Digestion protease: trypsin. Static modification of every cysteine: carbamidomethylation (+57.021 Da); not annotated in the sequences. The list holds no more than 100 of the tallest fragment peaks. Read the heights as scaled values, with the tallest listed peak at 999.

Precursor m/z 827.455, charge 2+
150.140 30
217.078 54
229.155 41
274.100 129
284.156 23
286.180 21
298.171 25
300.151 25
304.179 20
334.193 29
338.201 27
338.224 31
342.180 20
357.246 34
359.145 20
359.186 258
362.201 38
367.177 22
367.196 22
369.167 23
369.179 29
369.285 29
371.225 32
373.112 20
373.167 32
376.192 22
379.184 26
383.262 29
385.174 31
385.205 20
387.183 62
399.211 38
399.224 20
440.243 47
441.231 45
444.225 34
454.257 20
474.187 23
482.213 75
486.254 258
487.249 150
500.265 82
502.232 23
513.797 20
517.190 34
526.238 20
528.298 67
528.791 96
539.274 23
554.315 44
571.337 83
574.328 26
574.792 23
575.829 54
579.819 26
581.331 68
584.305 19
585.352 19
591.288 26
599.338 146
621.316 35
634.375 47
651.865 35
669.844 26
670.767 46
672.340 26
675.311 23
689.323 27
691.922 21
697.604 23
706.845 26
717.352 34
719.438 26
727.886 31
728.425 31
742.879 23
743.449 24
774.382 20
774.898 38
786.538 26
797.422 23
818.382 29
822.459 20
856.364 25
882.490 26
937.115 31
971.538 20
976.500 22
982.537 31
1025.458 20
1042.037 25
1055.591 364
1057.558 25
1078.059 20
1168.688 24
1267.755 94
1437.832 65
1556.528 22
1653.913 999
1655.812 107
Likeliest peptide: unidentified
Neutral mass: 1652.895 Da